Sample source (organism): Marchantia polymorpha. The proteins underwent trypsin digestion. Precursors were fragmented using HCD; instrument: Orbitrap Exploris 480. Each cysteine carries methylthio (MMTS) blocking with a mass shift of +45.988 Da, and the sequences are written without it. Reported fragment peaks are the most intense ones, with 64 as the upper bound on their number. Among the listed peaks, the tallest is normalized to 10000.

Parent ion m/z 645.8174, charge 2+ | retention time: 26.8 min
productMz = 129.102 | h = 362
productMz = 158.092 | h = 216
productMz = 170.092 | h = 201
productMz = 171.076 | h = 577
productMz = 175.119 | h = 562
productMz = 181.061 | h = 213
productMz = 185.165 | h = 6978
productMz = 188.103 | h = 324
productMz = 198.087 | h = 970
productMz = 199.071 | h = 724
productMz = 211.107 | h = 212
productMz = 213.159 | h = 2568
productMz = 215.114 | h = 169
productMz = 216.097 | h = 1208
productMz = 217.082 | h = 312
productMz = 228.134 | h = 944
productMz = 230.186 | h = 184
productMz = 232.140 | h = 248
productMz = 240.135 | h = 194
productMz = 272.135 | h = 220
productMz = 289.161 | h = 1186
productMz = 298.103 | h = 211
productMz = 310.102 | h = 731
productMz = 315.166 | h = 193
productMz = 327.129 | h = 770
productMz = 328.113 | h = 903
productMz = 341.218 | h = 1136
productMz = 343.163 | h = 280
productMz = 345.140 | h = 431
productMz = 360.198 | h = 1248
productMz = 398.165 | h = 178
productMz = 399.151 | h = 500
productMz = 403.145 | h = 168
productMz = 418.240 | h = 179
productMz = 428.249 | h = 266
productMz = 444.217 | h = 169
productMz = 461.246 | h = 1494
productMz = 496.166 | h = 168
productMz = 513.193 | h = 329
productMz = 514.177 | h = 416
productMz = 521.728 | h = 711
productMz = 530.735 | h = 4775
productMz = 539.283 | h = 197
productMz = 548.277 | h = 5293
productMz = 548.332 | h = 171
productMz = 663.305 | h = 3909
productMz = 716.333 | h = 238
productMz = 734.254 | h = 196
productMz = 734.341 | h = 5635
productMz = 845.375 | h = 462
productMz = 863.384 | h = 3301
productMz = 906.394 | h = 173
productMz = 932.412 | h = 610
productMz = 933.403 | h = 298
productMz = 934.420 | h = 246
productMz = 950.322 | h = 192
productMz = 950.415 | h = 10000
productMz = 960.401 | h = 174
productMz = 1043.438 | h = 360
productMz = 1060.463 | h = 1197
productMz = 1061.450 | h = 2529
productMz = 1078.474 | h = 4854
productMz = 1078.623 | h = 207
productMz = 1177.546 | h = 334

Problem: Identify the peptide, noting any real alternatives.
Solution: LVQSEADSTAGGR (99%)

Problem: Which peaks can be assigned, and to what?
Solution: 175.119 y1, 232.140 y2, 289.161 y3, 360.198 y4, 461.246 y5, 548.277 y6, 663.305 y7, 734.341 y8, 863.384 y9, 950.415 y10, 1078.474 y11, 1177.546 y12, 213.159 b2, 341.218 b3, 428.249 b4, 158.092 y1-NH3, 215.114 y2-NH3, 272.135 y3-NH3, 444.217 y5-NH3, 716.333 y8-H2O, 845.375 y9-H2O, 932.412 y10-H2O, 1060.463 y11-H2O, 1061.450 y11-NH3, 530.735 y11-H2O++, 539.283 b5-H2O, 185.165 a2, 188.103 int(QS-CO), 198.087 int(QS-H2O), 199.071 int(SE-H2O), 216.097 int(QS), 217.082 int(SE), 228.134 int(VQ), 315.166 int(VQS), 327.129 int(QSE-H2O), 345.140 int(QSE), 403.145 int(SEAD)

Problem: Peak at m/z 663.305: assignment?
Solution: The signal at m/z 663.305 corresponds to y7, namely the last 7 residues (DSTAGGR), charge 1+.

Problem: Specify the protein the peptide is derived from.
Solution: BSD domain-containing protein (AXG93_473s1240, A0A176W3N6), residues 132 to 144.